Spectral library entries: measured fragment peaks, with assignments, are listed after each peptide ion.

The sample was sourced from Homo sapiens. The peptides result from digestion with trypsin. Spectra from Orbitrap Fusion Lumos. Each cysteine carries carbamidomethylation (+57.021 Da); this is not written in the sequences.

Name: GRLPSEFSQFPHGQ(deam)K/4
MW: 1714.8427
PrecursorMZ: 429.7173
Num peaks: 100
101.071 56 imm(Q)
102.055 112 imm(E)
105.066 49
110.072 49 imm(H)
120.081 556 imm(F)
129.103 75 y1-H2O
130.051 29
130.087 46 y1-NH3
136.077 22
147.113 73 y1
149.045 92
167.056 78
171.150 95
175.119 22
181.061 29
193.098 22
197.104 52 b2-NH3
198.640 29
199.072 33 SE-H2O internal
199.145 55
199.181 93
200.142 23
203.118 51
207.111 50
214.131 136 b2
216.098 155 SQ internal
217.081 26 SE internal
219.077 21
225.044 31
227.176 48
231.114 65
233.151 64
234.146 20
235.117 30
242.154 34
248.139 19
249.123 34
251.122 31
253.117 23
271.160 19
284.148 26 y5^2
297.672 27
299.220 86 a3
311.669 39 b6-H2O^2
318.179 27
327.215 340 b3
333.178 97 y3
341.019 235
345.157 31
346.138 24
357.684 29 y6^2
359.029 999
363.164 38
373.169 22
404.252 38
412.707 58
413.201 86 y7-NH3^2
420.209 18
420.720 28
421.183 19 PHGQ(deam) internal
438.275 19
438.705 48
452.227 22 y4-H2O
465.227 99 y8^2
466.220 21
469.255 20
470.237 111 y4
480.222 22
483.305 56 a5
493.290 180 b5-H2O
502.302 38
511.300 156 b5
529.753 19 y9-H2O^2
532.257 20
538.764 34 y9^2
541.312 53
545.304 31
546.309 44
549.281 49
566.305 52
567.290 283 y5
577.296 61
578.295 62
612.349 84 a6
622.332 40 b6-H2O
633.341 166
640.343 208 b6
645.313 25
658.390 70
659.393 198
696.352 26
710.330 32
713.373 31
714.360 193 y6
746.426 54
758.465 31
824.405 22
825.391 52 y7-NH3
842.418 38 y7
929.450 81 y8
Reliability: near certain, 98%

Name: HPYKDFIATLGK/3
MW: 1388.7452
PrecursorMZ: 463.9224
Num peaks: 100
101.071 69
110.072 999 imm(H)
120.081 598 imm(F)
129.103 425 y1-H2O
130.087 150 y1-NH3
136.076 127 imm(Y)
138.066 83
147.113 213 y1
149.045 40
157.097 115
167.081 48
175.119 54
183.150 102
185.092 100
186.124 116 y2-H2O
187.144 45
189.087 103
204.135 407 y2
207.113 44
211.145 42
216.098 81
217.082 154
231.112 41
233.129 181
233.166 68
235.121 300 b2
249.124 56
261.124 70
268.166 78
283.657 71
296.125 74
312.153 49 b5-H2O^2
314.137 61
317.220 227 y3
321.156 85 b5^2
332.194 161
341.019 40
342.019 114
343.018 131
359.029 222
360.030 467
361.027 530
363.168 41
364.155 48
368.705 73
371.687 54
380.172 122 b3-H2O
380.693 130
394.691 100 b6^2
412.709 42
416.213 45
418.268 226 y4
420.201 47
428.229 140
430.090 302
431.088 577
437.235 330
447.121 82
451.239 43 b7^2
457.918 44 parent-H2O^3
459.297 52
461.207 92
469.252 130
471.295 100 y5-H2O
472.753 59
479.234 56
489.304 669 y5
504.245 74 PYKD internal
508.266 41 b4-H2O
525.277 68
531.269 45
538.270 54
548.308 57
565.260 52
566.306 424
578.827 41
592.252 63
602.388 182 y6
603.381 44
605.334 40
623.303 119
626.850 166 y11^2
627.354 184 y11^2 iso1
641.305 49 b5
651.311 63 PYKDF internal
713.372 146
718.424 153
736.402 111
749.462 78 y7
764.386 42
770.357 51 b6-H2O
788.370 68 b6
824.402 57
831.520 56
841.429 40
864.484 138 y8
928.466 146
992.579 111 y9
1075.535 68
1155.650 51 y10
Reliability: near certain, 99%

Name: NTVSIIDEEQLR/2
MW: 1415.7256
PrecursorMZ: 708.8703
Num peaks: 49
102.123 26
129.102 93
136.075 90
143.081 70
157.134 42
167.172 34
171.076 93
173.128 81 TV-CO internal
175.118 136 y1
178.334 46
185.128 47
185.165 126
188.104 219 a2
198.088 192 b2-H2O
201.123 70 TV internal
209.612 40
210.026 88
213.159 97
216.099 463 b2
219.117 55
227.456 40
228.134 40
269.161 49
284.134 48
287.172 48 a3
288.204 43 y2
297.156 248 b3-H2O
315.167 135 b3
336.375 46
360.194 55
366.176 52
367.161 58
384.187 226 b4-H2O
416.266 76 y3
479.256 50
497.278 85 b5-H2O
545.299 64 y4
612.309 67
674.347 260 y5
789.374 350 y6
902.460 645 y7
903.453 268
926.473 55
1015.547 213 y8
1102.306 54
1102.575 999 y9
1201.629 184 y10
1202.654 231
1203.625 78
Reliability: near certain, 99%